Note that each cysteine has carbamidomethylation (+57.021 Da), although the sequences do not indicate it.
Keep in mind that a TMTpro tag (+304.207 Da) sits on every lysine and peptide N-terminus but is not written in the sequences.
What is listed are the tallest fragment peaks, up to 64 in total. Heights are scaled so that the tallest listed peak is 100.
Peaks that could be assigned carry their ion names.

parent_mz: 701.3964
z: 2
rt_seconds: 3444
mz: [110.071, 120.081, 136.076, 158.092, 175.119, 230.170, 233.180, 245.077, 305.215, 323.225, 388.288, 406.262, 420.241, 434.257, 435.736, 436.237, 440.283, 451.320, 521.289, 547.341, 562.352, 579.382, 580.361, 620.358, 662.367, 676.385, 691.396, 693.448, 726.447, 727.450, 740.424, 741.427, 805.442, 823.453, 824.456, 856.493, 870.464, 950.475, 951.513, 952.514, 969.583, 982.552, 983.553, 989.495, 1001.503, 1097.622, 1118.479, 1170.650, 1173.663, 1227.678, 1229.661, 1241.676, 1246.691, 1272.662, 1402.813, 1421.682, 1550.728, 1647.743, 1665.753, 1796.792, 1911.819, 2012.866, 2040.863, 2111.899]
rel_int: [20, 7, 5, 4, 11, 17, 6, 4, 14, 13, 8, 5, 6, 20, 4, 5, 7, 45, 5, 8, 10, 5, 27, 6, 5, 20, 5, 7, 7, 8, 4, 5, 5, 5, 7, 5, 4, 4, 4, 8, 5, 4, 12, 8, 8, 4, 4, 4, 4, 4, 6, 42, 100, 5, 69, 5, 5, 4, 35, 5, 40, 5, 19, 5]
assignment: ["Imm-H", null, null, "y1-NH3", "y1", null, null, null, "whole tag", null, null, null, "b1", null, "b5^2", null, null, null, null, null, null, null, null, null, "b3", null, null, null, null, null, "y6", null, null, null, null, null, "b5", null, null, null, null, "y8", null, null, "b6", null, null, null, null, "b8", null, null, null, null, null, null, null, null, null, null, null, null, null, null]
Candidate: DLEHAMLLR
Conf.: probable, 90%
PTMs: only the fixed ones; Chemical formula: C55[13C]7H105N15[15N]2O17S; Error: +0.8 ppm; Bond coverage: 5 of 8; Protein: Serine/threonine-protein kinase TAO1 (Taok1, O88664); Position in protein: 646-654; Organism: Rattus norvegicus

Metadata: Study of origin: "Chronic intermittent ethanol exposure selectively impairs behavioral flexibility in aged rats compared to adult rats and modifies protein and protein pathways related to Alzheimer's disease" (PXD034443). The sample originates from Rattus norvegicus. Recorded for this sample: material: hippocampus; time: young adult (8 weeks old at start); tmt mix: ethanol gavage and water gavage rats; fraction: 24. enzyme=trypsin. The peptides were measured on Q Exactive HF.